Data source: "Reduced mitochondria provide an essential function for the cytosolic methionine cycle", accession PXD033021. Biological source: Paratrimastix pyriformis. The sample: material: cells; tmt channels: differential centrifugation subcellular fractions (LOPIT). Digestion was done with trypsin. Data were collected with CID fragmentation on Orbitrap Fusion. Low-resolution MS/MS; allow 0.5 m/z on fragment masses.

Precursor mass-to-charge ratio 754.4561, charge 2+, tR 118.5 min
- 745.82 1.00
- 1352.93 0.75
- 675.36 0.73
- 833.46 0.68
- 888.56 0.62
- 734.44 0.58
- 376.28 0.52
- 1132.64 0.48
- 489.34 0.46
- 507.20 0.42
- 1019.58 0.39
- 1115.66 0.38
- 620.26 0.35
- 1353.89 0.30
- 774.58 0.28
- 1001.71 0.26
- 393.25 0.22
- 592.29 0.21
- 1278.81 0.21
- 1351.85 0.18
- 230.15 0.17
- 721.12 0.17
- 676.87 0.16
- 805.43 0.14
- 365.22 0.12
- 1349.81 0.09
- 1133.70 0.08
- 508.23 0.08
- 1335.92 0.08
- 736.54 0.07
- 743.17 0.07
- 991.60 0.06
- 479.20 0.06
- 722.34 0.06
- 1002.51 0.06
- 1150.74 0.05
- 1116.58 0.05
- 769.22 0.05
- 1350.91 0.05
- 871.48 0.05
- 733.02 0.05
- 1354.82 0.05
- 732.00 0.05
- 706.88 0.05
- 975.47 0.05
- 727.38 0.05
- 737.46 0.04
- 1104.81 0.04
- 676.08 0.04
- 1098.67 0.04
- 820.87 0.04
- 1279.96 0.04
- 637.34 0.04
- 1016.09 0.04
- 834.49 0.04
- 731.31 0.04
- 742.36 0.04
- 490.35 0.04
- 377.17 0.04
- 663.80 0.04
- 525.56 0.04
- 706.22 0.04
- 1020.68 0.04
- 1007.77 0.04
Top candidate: [TMT6plex]-YNINVWLK[TMT6plex] - firm, 99%
Modified residues: a TMT 6/10/11-plex tag on the N-terminus and a TMT 6/10/11-plex tag on K8
Calculated monoisotopic mass: 1506.8964 Da
Backbone bonds with an ion: 7 of 7
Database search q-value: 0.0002
Protein match: Uncharacterized protein (PAPYR_11591, A0ABQ8U3E5)
Location: 71-78
Protein's organism: Paratrimastix pyriformis
Measured neutral mass: 1506.898 Da
Residues the ladder does not order: none
Explained peaks: 376.28 -> y1; 489.34 -> y2; 675.36 -> y3; 774.58 -> y4; 888.56 -> y5; 1001.71 -> y6; 1115.66 -> y7; 393.25 -> b1; 507.20 -> b2; 620.26 -> b3; 734.44 -> b4; 833.46 -> b5; 1019.58 -> b6; 1132.64 -> b7; 871.48 -> y5-NH3; 1098.67 -> y7-NH3; 365.22 -> a1; 479.20 -> a2; 592.29 -> a3; 805.43 -> a5; 991.60 -> a6; 745.82 -> parent-H2O++; 377.17 -> y1 isotope; 508.23 -> b2 isotope; 834.49 -> b5 isotope; 1020.68 -> b6 isotope; 1116.58 -> y7 isotope; 1133.70 -> b7 isotope